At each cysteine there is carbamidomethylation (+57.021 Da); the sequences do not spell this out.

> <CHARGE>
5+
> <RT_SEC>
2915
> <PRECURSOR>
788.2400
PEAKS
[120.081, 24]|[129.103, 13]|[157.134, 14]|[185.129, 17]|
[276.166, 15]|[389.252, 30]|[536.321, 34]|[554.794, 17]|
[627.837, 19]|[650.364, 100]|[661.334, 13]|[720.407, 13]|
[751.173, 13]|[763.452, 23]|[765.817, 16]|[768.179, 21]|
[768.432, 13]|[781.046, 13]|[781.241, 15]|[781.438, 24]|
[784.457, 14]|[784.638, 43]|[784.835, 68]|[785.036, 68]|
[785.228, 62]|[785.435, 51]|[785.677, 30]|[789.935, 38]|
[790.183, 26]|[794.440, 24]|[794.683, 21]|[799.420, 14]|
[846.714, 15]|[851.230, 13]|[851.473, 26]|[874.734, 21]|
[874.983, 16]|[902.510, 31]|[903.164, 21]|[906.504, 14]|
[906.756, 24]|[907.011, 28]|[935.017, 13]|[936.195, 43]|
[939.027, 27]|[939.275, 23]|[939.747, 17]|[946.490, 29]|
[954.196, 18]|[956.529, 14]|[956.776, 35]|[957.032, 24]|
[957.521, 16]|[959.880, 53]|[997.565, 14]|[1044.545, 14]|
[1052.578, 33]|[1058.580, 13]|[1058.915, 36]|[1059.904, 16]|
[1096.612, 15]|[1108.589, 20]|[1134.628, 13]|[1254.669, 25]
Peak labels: 276.166 is y(2) | 389.252 is y(3) | 536.321 is y(4) | 650.364 is y(5) | 763.452 is y(6) | 902.510 is y(23) 3+ | 936.195 is y(24) 3+ | 959.880 is y(25) 3+ | 997.565 is y(26) 3+ | 185.129 is b(2) | 799.420 is b(7) | 946.490 is b(8) | 1058.580 is b(28) 3+ | 554.794 is y(10)-NH3 2+ | 157.134 is a(2) | 784.638 is p-NH3 5+ | 120.081 is immonium F | 784.835 is p-NH3 5+ 13C | 785.036 is p-NH3 5+ 13C2 | 1058.915 is b(28) 3+ 13C
Sequence: IAEKIDEFLATGKLRKLEKIRQDDTSSSINFLTR with an M+1 precursor
Conf.: 0.90
Formula: C173H291N49O55; Theoretical neutral mass: 3935.1480 Da; Bond coverage: 11 of 33; Protein: DNA polymerase beta (POLB, P06746); Position in protein: 69-102; Stretches of unproven order: I1-A2, E3-E7, G12-S28, T33-R34

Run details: The sample originates from Homo sapiens. enzyme=trypsin. The method of fragmentation was HCD.